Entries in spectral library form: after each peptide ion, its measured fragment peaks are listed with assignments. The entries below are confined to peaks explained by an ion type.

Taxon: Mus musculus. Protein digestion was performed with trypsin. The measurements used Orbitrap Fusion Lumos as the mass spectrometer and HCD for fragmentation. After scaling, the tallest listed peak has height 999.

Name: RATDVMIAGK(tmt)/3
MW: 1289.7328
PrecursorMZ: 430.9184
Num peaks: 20
211.119 15 b2-NH3
217.082 18 internal TD
230.170 163 tag ion
329.193 24 b3
376.276 134 y1
426.210 28 b4-H2O
427.194 151 b4-NH3
433.297 588 y2
444.220 999 b4
487.308 12 y3-NH3
504.335 560 y3
515.293 34 a5
525.278 14 b5-H2O
526.262 38 b5-NH3
543.289 515 b5
617.418 109 y4
646.334 417 a6
674.329 441 b6
759.418 110 a7
787.413 25 b7
ID confidence: 0.99

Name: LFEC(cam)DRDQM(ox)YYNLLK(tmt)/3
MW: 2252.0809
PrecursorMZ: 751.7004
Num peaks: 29
120.081 527 imm F
136.076 555 imm Y
200.139 63 internal NL-CO
228.134 43 internal NL
230.170 327 tag ion
233.165 545 a2
249.123 57 internal FE-CO
261.160 183 b2
277.118 46 internal FE
278.113 81 internal YN
376.276 896 y1
489.360 999 y2
547.192 40 internal C(cam)DRD
602.444 339 y3
699.459 85 y4-NH3
716.486 509 y4
862.523 43 y5-NH3
879.549 148 y5
936.387 137 b7
1036.451 90 a8
1042.609 51 y6
1064.445 202 b8
1147.481 62 b9-CH4SO
1211.480 93 b9
1212.483 116 b9 iso1
1346.549 54 a10
1347.549 76 a10 iso1
1374.539 53 b10
1375.545 77 b10 iso1
ID confidence: 0.99

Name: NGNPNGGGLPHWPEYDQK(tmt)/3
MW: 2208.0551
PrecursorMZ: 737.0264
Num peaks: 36
136.076 41 imm Y
144.077 37 a2
154.061 41 b2-H2O
155.045 42 b2-NH3
159.092 141 imm W
172.072 154 b2
199.108 35 internal PE-CO
207.124 111 internal PH-CO
212.103 62 internal NP
227.103 48 internal PE
230.170 151 tag ion
235.119 403 internal PH
269.088 95 b3-NH3
269.125 38 internal GNP
286.115 148 b3
296.151 33 internal HW-CO
324.146 33 internal HW
366.141 79 b4-NH3
376.276 168 y1
421.198 89 internal PHW
487.308 63 y2-NH3
496.253 45 y6-NH3++
504.335 331 y2
504.764 45 y6++
619.362 141 y3
714.860 47 y9++
715.360 62 y9++ iso1
782.425 207 y4
911.467 96 y5
990.509 29 y6-H2O
991.505 33 y6-H2O iso1
1008.520 999 y6
1194.599 176 y7
1195.601 202 y7 iso1
1331.657 35 y8
1428.711 46 y9
ID confidence: 0.99